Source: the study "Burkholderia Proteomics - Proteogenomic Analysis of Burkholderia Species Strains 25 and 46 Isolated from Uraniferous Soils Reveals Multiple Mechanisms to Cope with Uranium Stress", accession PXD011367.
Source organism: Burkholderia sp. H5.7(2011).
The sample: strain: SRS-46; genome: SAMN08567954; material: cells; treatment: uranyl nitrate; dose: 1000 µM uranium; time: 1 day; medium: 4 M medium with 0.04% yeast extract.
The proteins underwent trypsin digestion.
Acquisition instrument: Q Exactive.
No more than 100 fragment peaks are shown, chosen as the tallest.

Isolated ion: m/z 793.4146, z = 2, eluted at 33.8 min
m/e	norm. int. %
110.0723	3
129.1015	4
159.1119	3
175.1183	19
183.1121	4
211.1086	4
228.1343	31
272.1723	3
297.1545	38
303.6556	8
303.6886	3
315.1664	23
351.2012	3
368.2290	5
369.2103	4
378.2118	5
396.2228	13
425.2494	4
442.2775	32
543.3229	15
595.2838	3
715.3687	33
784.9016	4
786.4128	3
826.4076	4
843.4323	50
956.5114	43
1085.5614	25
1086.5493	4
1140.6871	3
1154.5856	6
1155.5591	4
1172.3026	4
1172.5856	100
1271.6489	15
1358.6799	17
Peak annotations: 175.1183 y1; 442.2775 y4; 543.3229 y5; 715.3687 y6; 843.4323 y7; 956.5114 y8; 1085.5614 y9; 1172.5856 y10; 1271.6489 y11; 1358.6799 y12; 228.1343 b2; 315.1664 b3; 425.2494 y4-NH3; 826.4076 y7-NH3; 1154.5856 y10-H2O; 1155.5591 y10-NH3; 211.1086 b2-NH3; 297.1545 b3-H2O; 396.2228 b4-H2O; 784.9016 p-NH3²⁺; 369.2103 internal-TPAV
Putative IDs:
* LNSVSELQD(cam)TPAVR | 0.90
Modifications: carbamidomethylation on D9
Precursor error: +2.5 ppm
Intensity explained: 89%
Bonds covered: 10 of 13
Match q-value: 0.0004
Residues the ladder does not order: L1-N2, P11-V13